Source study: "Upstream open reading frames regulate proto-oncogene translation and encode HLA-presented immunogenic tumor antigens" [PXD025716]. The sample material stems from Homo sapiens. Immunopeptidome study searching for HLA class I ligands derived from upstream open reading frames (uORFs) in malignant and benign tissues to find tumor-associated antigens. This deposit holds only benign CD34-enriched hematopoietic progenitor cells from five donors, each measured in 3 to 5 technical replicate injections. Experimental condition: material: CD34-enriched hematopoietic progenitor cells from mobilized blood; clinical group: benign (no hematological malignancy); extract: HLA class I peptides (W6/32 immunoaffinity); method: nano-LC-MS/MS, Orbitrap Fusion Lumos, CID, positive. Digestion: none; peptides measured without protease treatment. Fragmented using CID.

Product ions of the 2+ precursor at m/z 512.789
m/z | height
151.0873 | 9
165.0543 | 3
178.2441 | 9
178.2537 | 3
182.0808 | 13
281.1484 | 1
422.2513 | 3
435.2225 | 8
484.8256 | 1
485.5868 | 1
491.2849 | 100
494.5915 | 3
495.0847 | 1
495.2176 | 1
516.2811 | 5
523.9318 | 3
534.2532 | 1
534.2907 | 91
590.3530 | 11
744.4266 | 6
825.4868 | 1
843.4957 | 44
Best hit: YTAVVPLVY (confidence 98%)
Molecular formula: C51H77N9O13; Explained intensity: 88%; Source protein: Immunoglobulin J chain (JCHAIN, P01591); Organism: Homo sapiens; Precursor neutral mass: 1023.563 Da
Ions assigned:
y4+ 491.2849
b5+ 534.2907
b8+ 843.4957
y1+ 182.0808
y5+ 590.3530
b4+ 435.2225
b7+ 744.4266
b5-H2O+ 516.2811
b8-H2O+ 825.4868
y2+ 281.1484